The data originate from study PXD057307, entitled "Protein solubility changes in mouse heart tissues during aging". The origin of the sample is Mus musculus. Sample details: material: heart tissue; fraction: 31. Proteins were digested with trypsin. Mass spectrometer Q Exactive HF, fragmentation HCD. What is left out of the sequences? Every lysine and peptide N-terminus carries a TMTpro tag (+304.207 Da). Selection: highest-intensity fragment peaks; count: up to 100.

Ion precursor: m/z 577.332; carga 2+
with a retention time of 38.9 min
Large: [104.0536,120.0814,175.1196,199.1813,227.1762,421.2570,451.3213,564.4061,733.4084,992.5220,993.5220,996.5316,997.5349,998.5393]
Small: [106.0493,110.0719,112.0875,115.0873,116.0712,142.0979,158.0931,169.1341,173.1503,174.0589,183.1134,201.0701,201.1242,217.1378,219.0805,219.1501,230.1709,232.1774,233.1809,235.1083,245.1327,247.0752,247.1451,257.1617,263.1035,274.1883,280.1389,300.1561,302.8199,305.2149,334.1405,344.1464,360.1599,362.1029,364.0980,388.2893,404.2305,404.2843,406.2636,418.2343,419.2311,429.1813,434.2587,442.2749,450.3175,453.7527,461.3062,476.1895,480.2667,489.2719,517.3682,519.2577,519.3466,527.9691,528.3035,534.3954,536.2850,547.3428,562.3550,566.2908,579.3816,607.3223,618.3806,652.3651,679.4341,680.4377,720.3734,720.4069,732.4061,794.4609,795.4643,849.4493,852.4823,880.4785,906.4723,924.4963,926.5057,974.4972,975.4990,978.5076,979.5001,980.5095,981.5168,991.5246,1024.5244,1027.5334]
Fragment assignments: 175.1196 is y1 | 274.1883 is y2 | 421.2570 is y3 | 536.2850 is y4 | 607.3223 is y5 | 720.4069 is y6 | 434.2587 is b1 | 547.3428 is b2 | 618.3806 is b3 | 733.4084 is b4 | 880.4785 is b5 | 158.0931 is y1-NH3 | 257.1617 is y2-NH3 | 404.2305 is y3-NH3 | 519.2577 is y4-NH3 | 406.2636 is a1 | 519.3466 is a2 | 852.4823 is a5 | 300.1561 is internal-LAD | 334.1405 is internal-ADF | 112.0875 is immonium R-NH3 | 120.0814 is immonium F | 305.2149 is cleaved tag
Candidate peptides:
- ELADFVR (99%)
Mods: only the fixed ones | Elemental formula: C46[13C]7H85N11[15N]2O15 | Theoretical neutral mass: 1152.6464 Da | Bond coverage: 6 of 6 | Source protein: F-BAR domain only protein 2 (Fcho2, Q3UQN2) | Location: 34-40 | Precursor neutral mass: 1152.649 Da